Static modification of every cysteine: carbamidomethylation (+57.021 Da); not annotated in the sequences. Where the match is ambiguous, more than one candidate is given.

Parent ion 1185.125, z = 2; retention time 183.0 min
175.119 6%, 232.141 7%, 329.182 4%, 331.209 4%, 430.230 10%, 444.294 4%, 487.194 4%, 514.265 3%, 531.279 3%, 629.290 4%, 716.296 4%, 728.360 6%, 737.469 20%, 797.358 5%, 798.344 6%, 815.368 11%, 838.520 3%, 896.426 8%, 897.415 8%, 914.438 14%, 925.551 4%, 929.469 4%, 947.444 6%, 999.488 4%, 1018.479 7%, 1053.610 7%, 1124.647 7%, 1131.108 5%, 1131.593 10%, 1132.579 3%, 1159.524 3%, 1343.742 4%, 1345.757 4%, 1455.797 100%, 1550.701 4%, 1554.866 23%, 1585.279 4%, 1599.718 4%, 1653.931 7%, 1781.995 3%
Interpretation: WDGQTQVVPSFAGASTPPVIVGR
How sure: 0.90
Modifications: none | Elemental formula: C107H165N29O32 | Calculated monoisotopic mass: 2368.2175 Da | Backbone bonds with an ion: 14 of 22 | Order not shown by the fragments: W1-Q4, P9-F11, G13-A14, P17-V19
Fragment ions:
  175.12 y1+
  232.14 y2+
  329.18 int TQV
  331.21 y3+
  444.29 y4+
  487.19 b4+
  716.30 b6+
  737.47 y7+
  797.36 b7-H2O+
  798.34 b7-NH3+
  815.37 b7+
  838.52 y8+
  896.43 b8-H2O+
  897.42 b8-NH3+
  914.44 b8+
  925.55 y9+
  1053.61 y11+
  1124.65 y12+
  1455.80 y15+
  1554.87 y16+
  1653.93 y17+
  1782.00 y18+

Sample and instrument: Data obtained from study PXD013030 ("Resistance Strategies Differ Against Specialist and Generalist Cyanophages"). Experimental condition: organism: Synechococcus; treatment: cyanophage infection. Proteins were cut into peptides with trypsin. The fragmentation method was HCD, and the measurements were made on Q Exactive.